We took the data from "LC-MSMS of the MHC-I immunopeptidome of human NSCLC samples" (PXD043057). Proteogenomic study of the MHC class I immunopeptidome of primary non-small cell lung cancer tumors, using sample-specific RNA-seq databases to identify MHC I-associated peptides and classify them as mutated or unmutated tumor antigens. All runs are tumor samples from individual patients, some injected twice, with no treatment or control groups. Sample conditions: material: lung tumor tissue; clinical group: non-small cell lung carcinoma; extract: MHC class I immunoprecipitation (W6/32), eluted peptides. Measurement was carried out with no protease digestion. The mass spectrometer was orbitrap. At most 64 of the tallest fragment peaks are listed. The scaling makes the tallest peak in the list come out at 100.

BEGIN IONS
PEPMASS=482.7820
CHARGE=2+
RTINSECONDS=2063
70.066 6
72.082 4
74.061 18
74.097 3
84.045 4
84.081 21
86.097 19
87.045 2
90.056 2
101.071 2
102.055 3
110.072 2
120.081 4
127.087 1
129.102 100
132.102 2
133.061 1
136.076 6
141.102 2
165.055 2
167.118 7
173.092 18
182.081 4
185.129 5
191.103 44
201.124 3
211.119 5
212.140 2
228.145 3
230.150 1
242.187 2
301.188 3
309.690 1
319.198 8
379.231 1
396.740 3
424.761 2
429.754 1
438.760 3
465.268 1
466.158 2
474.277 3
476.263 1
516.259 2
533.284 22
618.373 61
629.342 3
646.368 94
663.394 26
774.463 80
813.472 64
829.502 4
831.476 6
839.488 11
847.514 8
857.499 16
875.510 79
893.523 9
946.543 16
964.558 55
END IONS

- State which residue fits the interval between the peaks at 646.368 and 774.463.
  A residue mass of 128.095, that of lysine (K), matches the observed gap of 128.095.

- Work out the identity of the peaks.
  90.056 (y1), 191.103 (y2), 319.198 (y3), 893.523 (y8), 228.145 (b2), 476.263 (b4), 533.284 (b5), 646.368 (b6), 774.463 (b7), 875.510 (b8), 173.092 (y2-H2O), 301.188 (y3-H2O), 211.119 (b2-NH3), 516.259 (b5-NH3), 629.342 (b6-NH3), 857.499 (b8-H2O), 618.373 (a6), 847.514 (a8), 964.558 (p), 212.140 (internal-KT-H2O), 230.150 (internal-KT), 242.187 (internal-IK), 74.061 (Imm-T), 84.081 (Imm-K-NH3), 86.097 (Imm-L/I), 120.081 (Imm-F)

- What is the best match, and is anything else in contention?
  ARFTGIKTA (confidence 99%)

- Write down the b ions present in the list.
  b2, b4, b5, b6, b7 and b8.

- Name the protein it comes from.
  ATP-dependent RNA helicase DDX24 (DDX24, Q9GZR7), residues 411 to 419.